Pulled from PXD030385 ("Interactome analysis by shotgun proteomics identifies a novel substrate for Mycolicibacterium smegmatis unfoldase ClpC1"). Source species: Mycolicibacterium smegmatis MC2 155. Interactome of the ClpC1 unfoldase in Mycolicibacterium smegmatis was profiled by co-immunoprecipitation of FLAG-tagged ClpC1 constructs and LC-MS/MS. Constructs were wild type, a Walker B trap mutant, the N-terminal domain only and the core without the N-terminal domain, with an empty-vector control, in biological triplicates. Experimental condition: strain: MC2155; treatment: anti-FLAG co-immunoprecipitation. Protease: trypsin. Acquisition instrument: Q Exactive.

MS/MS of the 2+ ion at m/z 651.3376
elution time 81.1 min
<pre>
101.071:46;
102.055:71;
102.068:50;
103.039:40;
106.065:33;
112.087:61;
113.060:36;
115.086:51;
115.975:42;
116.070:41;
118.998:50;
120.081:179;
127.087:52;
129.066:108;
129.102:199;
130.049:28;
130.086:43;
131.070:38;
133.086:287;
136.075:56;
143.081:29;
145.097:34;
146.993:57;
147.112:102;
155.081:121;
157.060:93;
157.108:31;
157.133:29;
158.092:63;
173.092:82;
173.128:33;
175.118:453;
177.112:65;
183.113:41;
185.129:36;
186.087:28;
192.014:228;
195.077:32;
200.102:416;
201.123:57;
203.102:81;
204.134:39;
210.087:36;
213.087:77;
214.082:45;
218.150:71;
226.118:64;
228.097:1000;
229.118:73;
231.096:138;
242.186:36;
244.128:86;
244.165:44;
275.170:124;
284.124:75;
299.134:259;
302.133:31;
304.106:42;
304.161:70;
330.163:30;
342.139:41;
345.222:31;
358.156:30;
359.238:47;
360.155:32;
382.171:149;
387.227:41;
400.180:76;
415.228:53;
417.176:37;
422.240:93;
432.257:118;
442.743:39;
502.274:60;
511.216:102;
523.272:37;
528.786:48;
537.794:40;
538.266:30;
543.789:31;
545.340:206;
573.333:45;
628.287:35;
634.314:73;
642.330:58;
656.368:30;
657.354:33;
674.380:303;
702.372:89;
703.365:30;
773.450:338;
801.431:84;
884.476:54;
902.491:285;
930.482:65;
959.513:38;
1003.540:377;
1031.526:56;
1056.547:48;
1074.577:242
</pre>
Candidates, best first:
- [+27.9949]-AGAATEVELKER (0.85)
Formula: C54H92N16O21; Calculated monoisotopic mass: 1300.6623 Da; Precursor error: -1.3 ppm; Explained intensity: 67%; Backbone bonds with an ion: 10 of 11; Protein match: Chaperonin GroEL 2 (groEL2, A0QQU5); Location: 379-390; Taxon: Mycolicibacterium smegmatis; Observed mass: 1300.661 Da
Interpreted peaks: 175.118 y1, 304.161 y2, 432.257 y3, 545.340 y4, 674.380 y5, 773.450 y6, 387.227 y6++, 902.491 y7, 1003.540 y8, 502.274 y8++, 1074.577 y9, 537.794 y9++, 157.060 b2, 228.097 b3, 299.134 b4, 400.180 b5, 628.287 b7, 157.108 y1-H2O, 158.092 y1-NH3, 415.228 y3-NH3, 656.368 y5-H2O, 657.354 y5-NH3, 884.476 y7-H2O, 442.743 y7-H2O++, 528.786 y9-H2O++, 210.087 b3-H2O, 382.171 b5-H2O, 511.216 b6-H2O, 129.066 a2, 200.102 a3, 642.330 precursor-H2O++, 115.086 internal-AA-CO, 143.081 internal-AA, 145.097 internal-AT-CO, 155.081 internal-AT-H2O, 173.092 internal-AT, 201.123 internal-EV-CO, 203.102 internal-TE-CO, 213.087 internal-TE-H2O, 226.118 internal-AAT-H2O, 229.118 internal-EV, 231.096 internal-TE, 242.186 internal-LK, 244.128 internal-AAT, 284.124 internal-ATE-H2O, 302.133 internal-ATE, 330.163 internal-TEV, 102.055 imm(E), 112.087 imm(R-NH3)